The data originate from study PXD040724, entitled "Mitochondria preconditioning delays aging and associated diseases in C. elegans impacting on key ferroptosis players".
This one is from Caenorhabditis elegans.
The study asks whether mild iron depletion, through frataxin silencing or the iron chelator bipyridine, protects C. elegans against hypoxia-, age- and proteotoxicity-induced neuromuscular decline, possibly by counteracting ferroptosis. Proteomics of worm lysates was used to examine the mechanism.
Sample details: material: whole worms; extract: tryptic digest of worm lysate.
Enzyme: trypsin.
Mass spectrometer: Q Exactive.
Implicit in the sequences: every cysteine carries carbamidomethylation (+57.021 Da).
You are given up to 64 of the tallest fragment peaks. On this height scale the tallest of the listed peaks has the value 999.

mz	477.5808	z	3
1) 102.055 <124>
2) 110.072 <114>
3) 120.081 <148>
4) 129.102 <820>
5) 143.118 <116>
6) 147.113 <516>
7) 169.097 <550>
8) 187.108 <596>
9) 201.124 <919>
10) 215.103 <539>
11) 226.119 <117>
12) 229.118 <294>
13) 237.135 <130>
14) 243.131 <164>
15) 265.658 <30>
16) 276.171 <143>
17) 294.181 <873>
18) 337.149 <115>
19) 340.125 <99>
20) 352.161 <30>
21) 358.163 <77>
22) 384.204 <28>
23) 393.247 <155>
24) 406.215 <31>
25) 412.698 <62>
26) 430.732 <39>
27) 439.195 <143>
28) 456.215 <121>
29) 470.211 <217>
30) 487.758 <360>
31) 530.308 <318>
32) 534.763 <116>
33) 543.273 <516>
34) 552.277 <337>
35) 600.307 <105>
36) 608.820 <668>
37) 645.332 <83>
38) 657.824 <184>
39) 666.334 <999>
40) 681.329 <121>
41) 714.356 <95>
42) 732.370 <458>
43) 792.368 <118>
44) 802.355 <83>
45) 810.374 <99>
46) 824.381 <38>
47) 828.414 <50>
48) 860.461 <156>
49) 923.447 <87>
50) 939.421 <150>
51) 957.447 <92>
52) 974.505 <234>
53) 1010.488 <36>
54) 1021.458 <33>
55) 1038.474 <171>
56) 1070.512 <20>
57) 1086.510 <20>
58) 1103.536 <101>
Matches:
* VDIENKSDHVFK: 99%
Modifications: none | Molecular formula: C63H99N17O21 | Precursor mass error: +0.3 ppm | Backbone bonds with an ion: 11 of 11 | From protein: Up-regulated in Daf-2 domain-containing protein (pud-2.1, G5EBF3) | Position in protein: 16-27
Identified fragments:
1) 102.055 <124> "imm. E"
2) 110.072 <114> "imm. H"
3) 120.081 <148> "imm. F"
4) 129.102 <820> "y1-18"
5) 143.118 <116> "?"
6) 147.113 <516> "y1"
7) 169.097 <550> "?"
8) 187.108 <596> "a2"
9) 201.124 <919> "internal-DI-28"
10) 215.103 <539> "b2"
11) 226.119 <117> "?"
12) 229.118 <294> "internal-DI"
13) 237.135 <130> "internal-HV"
14) 243.131 <164> "internal-IE"
15) 265.658 <30> "y4^2"
16) 276.171 <143> "y2-18"
17) 294.181 <873> "y2"
18) 337.149 <115> "?"
19) 340.125 <99> "internal-SDH"
20) 352.161 <30> "internal-DHV"
21) 358.163 <77> "internal-DIE"
22) 384.204 <28> "internal-HVF"
23) 393.247 <155> "y3"
24) 406.215 <31> "y10^3"
25) 412.698 <62> "?"
26) 430.732 <39> "y7^2"
27) 439.195 <143> "internal-SDHV"
28) 456.215 <121> "?"
29) 470.211 <217> "?"
30) 487.758 <360> "y8^2"
31) 530.308 <318> "y4"
32) 534.763 <116> "?"
33) 543.273 <516> "y9-18^2"
34) 552.277 <337> "y9^2"
35) 600.307 <105> "y10-17^2"
36) 608.820 <668> "y10^2"
37) 645.332 <83> "y5"
38) 657.824 <184> "y11-17^2"
39) 666.334 <999> "y11^2"
40) 681.329 <121> "?"
41) 714.356 <95> "y6-18"
42) 732.370 <458> "y6"
43) 792.368 <118> "?"
44) 802.355 <83> "?"
45) 810.374 <99> "?"
46) 824.381 <38> "?"
47) 828.414 <50> "?"
48) 860.461 <156> "y7"
49) 923.447 <87> "?"
50) 939.421 <150> "?"
51) 957.447 <92> "?"
52) 974.505 <234> "y8"
53) 1010.488 <36> "a9"
54) 1021.458 <33> "b9-17"
55) 1038.474 <171> "b9"
56) 1070.512 <20> "?"
57) 1086.510 <20> "y9-17"
58) 1103.536 <101> "y9"